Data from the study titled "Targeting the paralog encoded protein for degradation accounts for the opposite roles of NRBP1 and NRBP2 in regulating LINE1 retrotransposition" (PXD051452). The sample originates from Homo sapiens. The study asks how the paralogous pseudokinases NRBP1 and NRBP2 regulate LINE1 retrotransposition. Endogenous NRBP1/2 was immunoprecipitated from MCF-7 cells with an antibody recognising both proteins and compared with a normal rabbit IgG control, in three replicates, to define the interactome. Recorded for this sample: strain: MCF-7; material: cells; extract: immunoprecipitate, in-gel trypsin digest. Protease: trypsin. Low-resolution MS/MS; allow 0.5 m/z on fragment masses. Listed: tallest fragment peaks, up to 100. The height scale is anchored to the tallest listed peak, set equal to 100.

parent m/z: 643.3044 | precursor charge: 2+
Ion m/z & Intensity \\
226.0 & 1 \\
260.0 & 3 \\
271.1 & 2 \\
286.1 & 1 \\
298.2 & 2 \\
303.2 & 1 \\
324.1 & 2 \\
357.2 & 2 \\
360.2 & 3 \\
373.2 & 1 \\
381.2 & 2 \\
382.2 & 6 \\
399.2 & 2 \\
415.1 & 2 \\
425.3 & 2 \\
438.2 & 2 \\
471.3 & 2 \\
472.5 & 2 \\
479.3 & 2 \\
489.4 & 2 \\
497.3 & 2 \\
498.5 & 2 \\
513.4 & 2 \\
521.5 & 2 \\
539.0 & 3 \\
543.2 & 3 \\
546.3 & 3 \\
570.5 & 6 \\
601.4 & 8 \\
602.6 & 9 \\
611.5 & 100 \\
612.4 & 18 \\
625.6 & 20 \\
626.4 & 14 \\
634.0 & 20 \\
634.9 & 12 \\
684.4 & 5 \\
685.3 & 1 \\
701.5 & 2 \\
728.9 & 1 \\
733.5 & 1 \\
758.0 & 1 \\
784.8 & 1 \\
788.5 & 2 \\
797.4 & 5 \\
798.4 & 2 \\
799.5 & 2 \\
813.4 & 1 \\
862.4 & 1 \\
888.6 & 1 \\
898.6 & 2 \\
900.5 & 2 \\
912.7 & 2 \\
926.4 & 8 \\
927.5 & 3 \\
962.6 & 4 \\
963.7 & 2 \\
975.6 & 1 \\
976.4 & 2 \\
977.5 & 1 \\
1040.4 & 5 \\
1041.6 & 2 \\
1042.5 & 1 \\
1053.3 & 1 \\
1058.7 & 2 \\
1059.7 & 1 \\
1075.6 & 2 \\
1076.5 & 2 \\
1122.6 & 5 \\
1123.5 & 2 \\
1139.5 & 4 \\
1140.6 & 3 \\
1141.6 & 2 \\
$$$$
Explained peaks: 360.2 y3 +NVK, 602.6 y5 +LE, 962.6 y8 +NM[+15.9949]V, 324.1 b2 +[+26.0157]-HC[+57.0215], 797.4 b6, 926.4 b7 +E, 1040.4 b8 +N, 1139.5 b9 +V, 634.0 precursor-18^2, 798.4 b6 isotope, 927.5 b7 isotope, 963.7 y8 isotope, 1140.6 b9 isotope
Likeliest peptide: [+26.0157]-HC[+57.0215]NM[+15.9949]VLENVK (prob. 85%); another sequence or form (prob. 15%)
Intensity explained: 20%; Bond coverage: 6 of 9; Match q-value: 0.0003